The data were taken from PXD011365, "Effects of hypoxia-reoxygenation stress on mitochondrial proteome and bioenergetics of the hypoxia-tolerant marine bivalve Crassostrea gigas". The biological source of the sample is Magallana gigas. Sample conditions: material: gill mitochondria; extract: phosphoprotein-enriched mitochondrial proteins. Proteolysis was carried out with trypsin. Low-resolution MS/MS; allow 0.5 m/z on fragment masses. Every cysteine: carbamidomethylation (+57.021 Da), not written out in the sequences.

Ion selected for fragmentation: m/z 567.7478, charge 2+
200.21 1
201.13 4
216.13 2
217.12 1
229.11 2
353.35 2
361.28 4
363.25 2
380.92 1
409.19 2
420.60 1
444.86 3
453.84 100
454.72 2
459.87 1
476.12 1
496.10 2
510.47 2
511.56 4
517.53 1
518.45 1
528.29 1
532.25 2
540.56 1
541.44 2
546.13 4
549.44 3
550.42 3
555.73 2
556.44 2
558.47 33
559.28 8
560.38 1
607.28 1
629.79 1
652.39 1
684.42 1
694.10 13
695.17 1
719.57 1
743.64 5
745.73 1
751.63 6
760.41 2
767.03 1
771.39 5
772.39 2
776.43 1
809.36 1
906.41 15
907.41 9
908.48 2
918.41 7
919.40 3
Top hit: DLPDSMDWR (confidence 99%)
PTMs: none
Formula: C48H71N13O17S
Calculated monoisotopic mass: 1133.4812 Da
Matched intensity: 64%
Cleavages seen: 3 of 8
Observed mass: 1133.481 Da
Peak assignments:
201.13 a2
229.11 b2
361.28 y2
453.84 y7^2+
558.47 precursor-18^2+
694.10 y5
695.17 y5 isotope
906.41 y7
907.41 y7 isotope